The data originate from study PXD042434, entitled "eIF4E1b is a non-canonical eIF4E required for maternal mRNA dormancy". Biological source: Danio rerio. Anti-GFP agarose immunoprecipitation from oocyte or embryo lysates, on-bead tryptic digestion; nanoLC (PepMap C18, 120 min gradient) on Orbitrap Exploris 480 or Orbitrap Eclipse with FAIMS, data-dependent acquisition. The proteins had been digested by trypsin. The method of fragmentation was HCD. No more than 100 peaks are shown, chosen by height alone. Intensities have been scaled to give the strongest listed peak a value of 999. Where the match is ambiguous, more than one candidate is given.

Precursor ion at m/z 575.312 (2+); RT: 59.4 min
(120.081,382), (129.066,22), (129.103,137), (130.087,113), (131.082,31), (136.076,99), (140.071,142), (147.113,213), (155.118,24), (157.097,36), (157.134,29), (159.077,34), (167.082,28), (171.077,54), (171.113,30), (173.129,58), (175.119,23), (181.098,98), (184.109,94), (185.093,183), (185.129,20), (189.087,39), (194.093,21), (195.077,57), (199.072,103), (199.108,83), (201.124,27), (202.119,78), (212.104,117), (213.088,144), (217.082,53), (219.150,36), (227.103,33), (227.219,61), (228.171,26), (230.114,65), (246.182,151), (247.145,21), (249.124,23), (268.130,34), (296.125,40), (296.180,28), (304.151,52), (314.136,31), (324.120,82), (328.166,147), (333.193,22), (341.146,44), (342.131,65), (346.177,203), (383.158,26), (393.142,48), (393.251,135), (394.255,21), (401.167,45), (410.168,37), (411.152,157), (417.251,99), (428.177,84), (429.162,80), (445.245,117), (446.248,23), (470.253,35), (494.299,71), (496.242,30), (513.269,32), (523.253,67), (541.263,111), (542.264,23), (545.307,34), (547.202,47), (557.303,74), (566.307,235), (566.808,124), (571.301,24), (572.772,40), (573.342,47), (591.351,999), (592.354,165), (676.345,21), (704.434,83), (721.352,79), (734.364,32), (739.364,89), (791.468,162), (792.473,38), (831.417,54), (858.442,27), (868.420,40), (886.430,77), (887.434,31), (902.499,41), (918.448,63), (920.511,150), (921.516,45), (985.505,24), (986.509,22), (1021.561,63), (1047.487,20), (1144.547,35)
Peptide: QTESIPTFVK
Estimated confidence: secure
PTMs: none
Cleavages seen: 9 of 9
Source protein: Uncharacterized protein isoform X1 (LOC137489063, A0AC58IMU1)
Position in protein: 130-139
Precursor neutral mass: 1148.609 Da
Order not shown by the fragments: none
Fragment annotation: 147.11 [y(1) +K], 246.18 [y(2) +V], 393.25 [y(3) +F], 494.30 [y(4) +T], 591.35 [y(5) +P], 296.18 [y(5)++], 704.43 [y(6) +I], 791.47 [y(7) +S], 920.51 [y(8) +E], 1021.56 [y(9) +T], 230.11 [b(2) +QT], 129.10 [y(1)-H2O], 130.09 [y(1)-NH3], 228.17 [y(2)-H2O], 573.34 [y(5)-H2O], 902.50 [y(8)-H2O], 212.10 [b(2)-H2O], 213.09 [b(2)-NH3], 341.15 [b(3)-H2O], 342.13 [b(3)-NH3], 428.18 [b(4)-H2O], 429.16 [b(4)-NH3], 541.26 [b(5)-H2O], 739.36 [b(7)-H2O], 886.43 [b(8)-H2O], 985.51 [b(9)-H2O], 202.12 [a(2)], 566.31 [p-H2O++], 171.11 [internal-PT-CO], 173.13 [internal-SI-CO], 181.10 [internal-PT-H2O], 189.09 [internal-ES-CO], 199.07 [internal-ES-H2O], 199.11 [internal-PT], 201.12 [internal-SI], 217.08 [internal-ES], 219.15 [internal-FV-CO], 247.15 [internal-FV], 249.12 [internal-TF], 328.17 [internal-PTF-H2O], 346.18 [internal-PTF], 445.25 [internal-PTFV], 120.08 [imm. F], 394.26 [y(3) isotope], 446.25 [internal-PTFV isotope], 542.26 [b(5)-H2O isotope], 566.81 [p-H2O++ isotope], 592.35 [y(5) isotope], 792.47 [y(7) isotope], 887.43 [b(8)-H2O isotope], 921.52 [y(8) isotope], 986.51 [b(9)-H2O isotope]
Further peaks fit a co-eluting peptide: TGFSTSPESPYTHWK (3+, m/z 575.60): 159.08 [b(2)], 333.19 [y(2)], 470.25 [y(3)], 571.30 [y(4)], 734.36 [y(5)], 831.42 [y(6)], 918.45 [y(7)], 1047.49 [y(8)], 1144.55 [y(9)]